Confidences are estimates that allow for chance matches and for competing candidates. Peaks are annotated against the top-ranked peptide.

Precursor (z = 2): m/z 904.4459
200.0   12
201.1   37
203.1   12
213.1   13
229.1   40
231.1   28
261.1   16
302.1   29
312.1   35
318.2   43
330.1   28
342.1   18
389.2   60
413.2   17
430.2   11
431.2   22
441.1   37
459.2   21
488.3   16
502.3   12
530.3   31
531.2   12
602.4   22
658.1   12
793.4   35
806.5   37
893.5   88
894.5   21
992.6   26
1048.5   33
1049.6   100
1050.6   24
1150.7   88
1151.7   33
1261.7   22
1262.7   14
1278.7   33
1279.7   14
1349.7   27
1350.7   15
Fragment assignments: 261.1 = y3 +GGK, 318.2 = y4 +G, 389.2 = y5 +A, 488.3 = y6 +V, 602.4 = y7 +N, 806.5 = y9 +GF, 893.5 = y10 +S, 992.6 = y11 +V, 1049.6 = y12 +G, 1150.7 = y13 +T, 1278.7 = y14 +Q, 1349.7 = y15 +A, 229.1 = b2 +VE, 330.1 = b3 +T, 459.2 = b4 +E, 530.3 = b5 +A, 1261.7 = y14-17, 312.1 = b3-18, 201.1 = a2, 302.1 = a3, 431.2 = a4, 502.3 = a5, 531.2 = b5 iso1, 894.5 = y10 iso1, 1050.6 = y12 iso1, 1151.7 = y13 iso1, 1262.7 = y14-17 iso1, 1279.7 = y14 iso1, 1350.7 = y15 iso1
Leading candidate: VETEAQTGVSGFNVAGGGK
Assignment confidence: confident
Modified residues: none; Chemical formula: C76H122N22O29; Monoisotopic mass: 1806.8748 Da; Mass error: +1.3 ppm; Intensity explained: 81%; Bonds covered: 14 of 18; Protein's organism: Mus musculus; Peptide ends: one end was not made by the enzyme

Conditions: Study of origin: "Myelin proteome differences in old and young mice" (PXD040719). The origin of the sample is Mus musculus. The sample: strain: C57BL/6J; material: sciatic nerve myelin fraction (pooled nerves); extract: myelin isolated by sucrose gradient ultracentrifugation. Digest: trypsin. Mass spectrometer: Orbitrap Fusion Lumos. Fragmentation method: HCD. MS2 resolution: low (0.5 m/z tolerance).